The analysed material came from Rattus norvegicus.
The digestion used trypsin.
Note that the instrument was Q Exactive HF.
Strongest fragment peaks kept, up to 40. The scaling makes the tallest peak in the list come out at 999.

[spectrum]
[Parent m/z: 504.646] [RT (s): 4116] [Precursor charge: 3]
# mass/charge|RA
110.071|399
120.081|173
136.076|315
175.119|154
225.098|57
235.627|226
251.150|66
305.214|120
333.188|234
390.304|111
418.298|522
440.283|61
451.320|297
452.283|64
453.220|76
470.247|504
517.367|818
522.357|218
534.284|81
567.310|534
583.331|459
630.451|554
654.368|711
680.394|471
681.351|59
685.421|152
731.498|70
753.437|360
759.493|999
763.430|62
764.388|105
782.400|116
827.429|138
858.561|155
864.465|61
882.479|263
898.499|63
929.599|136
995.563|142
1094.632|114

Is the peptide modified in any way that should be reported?
Modified: yes (a TMTpro tag on the N-terminus).

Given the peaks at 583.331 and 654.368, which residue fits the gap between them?
The distance between the peaks is 71.037, which fits the residue mass of alanine (A), 71.037.

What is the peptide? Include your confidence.
#1 (+304.21)-IVLEVALHSAR	confident, 99%

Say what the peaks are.
mz,ion
110.071,immonium H
175.119,y1
225.098,internal HS
235.627,y4^2
251.150,internal LH
305.214,tag ion
333.188,y3
390.304,a1
418.298,b1
453.220,y4-NH3
470.247,y4
517.367,b2
583.331,y5
630.451,b3
654.368,y6
731.498,a4
753.437,y7
759.493,b4
858.561,b5
864.465,y8-H2O
882.479,y8
929.599,b6
995.563,y9
1094.632,y10

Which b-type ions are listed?
b1, b2, b3, b4, b5 and b6.

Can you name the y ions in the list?
y1, y3, y4, y5, y6, y7, y8, y9 and y10.

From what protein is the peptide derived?
Golgin A3 (Golga3, D3ZLD5), residues 772 to 782.

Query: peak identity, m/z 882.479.
At m/z 882.479: y8, corresponding to the last 8 residues (EVALHSAR), charge 1+.